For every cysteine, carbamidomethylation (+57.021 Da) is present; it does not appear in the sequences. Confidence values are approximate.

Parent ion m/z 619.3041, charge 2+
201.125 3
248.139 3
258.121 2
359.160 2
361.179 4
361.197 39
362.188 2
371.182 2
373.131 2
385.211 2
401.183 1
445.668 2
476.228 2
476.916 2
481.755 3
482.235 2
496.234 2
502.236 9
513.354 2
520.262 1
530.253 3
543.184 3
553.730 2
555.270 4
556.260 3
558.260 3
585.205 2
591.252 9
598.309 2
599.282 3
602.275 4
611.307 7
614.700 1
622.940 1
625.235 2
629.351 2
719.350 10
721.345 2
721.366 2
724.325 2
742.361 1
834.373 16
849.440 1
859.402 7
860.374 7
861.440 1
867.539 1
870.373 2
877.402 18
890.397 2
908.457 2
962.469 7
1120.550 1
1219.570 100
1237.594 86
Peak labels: 248.139 -> a2, 258.121 -> b2-H2O, 361.197 -> y2, 476.228 -> y3, 502.236 -> b4-NH3, 555.270 -> y8 2+, 591.252 -> y4, 719.350 -> y5, 834.373 -> y6, 859.402 -> b7-H2O, 860.374 -> b7-NH3, 877.402 -> b7, 962.469 -> y7, 1237.594 -> prec
Proposed sequence: QFKDKDDWR (99%)
Modified residues: none
Molecular formula: C55H80N16O17
Calculated monoisotopic mass: 1236.5887 Da
Precursor mass error: +4.0 ppm
Intensity explained: 53%
Cleavages seen: 7 of 8
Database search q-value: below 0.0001
Precursor neutral mass: 1236.594 Da

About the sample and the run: This one is from Flavobacterium johnsoniae. Experimental condition: medium: CYE medium. The peptides result from digestion with trypsin. For these measurements the instrument was timsTOF Pro.